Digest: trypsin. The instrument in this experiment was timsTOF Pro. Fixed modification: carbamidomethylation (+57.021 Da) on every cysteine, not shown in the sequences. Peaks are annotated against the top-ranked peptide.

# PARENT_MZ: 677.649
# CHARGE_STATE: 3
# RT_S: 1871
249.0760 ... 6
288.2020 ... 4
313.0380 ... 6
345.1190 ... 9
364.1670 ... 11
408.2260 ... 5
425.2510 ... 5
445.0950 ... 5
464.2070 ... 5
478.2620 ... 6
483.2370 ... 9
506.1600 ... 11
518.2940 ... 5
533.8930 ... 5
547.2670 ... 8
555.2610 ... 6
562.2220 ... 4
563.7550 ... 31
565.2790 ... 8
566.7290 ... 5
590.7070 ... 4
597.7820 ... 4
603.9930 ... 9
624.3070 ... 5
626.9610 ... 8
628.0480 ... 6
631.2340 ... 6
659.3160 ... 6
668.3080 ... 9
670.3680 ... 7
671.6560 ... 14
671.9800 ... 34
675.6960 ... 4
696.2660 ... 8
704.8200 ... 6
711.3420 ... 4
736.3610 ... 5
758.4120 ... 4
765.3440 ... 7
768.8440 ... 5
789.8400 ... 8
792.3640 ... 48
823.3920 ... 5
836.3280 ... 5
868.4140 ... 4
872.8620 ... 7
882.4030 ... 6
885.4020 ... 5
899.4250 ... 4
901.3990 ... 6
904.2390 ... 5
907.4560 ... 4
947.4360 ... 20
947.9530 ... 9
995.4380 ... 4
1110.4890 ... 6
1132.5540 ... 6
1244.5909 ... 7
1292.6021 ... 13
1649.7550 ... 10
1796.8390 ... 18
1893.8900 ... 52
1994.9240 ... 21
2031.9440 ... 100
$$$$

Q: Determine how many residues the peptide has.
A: 16 residues in total.

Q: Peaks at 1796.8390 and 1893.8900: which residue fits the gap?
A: The gap comes to 97.0510. The residue that fits is proline (P), residue mass 97.0528.

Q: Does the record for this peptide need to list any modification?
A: Modifications to report: none.

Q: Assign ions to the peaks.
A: {"y2": 288.2020, "y4": 518.2940, "b9++": 563.7550, "y9++": 565.2790, "b5": 624.3070, "b11-H2O++": 668.3080, "precursor-H2O+++": 671.6560, "precursor-NH3+++": 671.9800, "internal PFLEYD": 765.3440, "y12++": 768.8440, "y6": 792.3640, "y15++": 947.4360, "y10": 1244.5909, "y13": 1649.7550, "y14": 1796.8390, "y15": 1893.8900}

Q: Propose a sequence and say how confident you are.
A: HPFLEYDSHINCTELR (99%)

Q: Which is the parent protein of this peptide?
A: Uncharacterized protein (Fjoh_3614, A5FDT9), residues 84 to 99.